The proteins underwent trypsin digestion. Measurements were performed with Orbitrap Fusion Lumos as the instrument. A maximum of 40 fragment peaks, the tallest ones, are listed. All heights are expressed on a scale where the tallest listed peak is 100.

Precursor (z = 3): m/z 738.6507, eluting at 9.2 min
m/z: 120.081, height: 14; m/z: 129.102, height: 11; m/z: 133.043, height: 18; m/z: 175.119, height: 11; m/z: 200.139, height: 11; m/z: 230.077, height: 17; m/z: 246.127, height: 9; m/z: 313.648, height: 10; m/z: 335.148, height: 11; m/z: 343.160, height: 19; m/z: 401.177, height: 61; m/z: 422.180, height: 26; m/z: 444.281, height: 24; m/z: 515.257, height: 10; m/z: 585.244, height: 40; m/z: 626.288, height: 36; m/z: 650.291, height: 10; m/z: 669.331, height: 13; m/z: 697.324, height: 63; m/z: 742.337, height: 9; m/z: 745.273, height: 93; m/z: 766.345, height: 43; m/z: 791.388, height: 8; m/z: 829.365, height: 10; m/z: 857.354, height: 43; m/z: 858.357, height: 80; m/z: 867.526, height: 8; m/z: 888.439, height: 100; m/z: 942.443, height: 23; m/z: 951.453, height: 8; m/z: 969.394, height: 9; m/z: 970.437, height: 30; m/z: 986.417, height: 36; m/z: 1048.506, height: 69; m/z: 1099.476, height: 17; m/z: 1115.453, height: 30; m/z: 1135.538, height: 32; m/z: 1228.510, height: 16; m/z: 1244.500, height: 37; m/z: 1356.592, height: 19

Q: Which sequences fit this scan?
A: REDPQAC[Carbamidomethyl]IEEQLC[Carbamidomethyl]YSC[Carbamidomethyl]R
Est. probability: 99%

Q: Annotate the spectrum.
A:
m/z 133.043: immonium C(cam)
m/z 175.119: y1
m/z 313.648: b5++
m/z 335.148: y2
m/z 401.177: b3
m/z 422.180: y3
m/z 585.244: y4
m/z 626.288: b5
m/z 669.331: a6
m/z 697.324: b6
m/z 745.273: y5
m/z 829.365: a7
m/z 857.354: b7
m/z 858.357: y6
m/z 942.443: a8
m/z 969.394: y7-NH3
m/z 970.437: b8
m/z 986.417: y7
m/z 1099.476: b9
m/z 1115.453: y8
m/z 1244.500: y9
m/z 1356.592: b11

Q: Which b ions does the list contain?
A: b3, b5, b6, b7, b8, b9 and b11.

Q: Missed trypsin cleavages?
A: Yes, 1: after R1.

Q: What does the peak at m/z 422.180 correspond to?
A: The ion y3 accounts for m/z 422.180: the last 3 residues (SCR), charge 1+.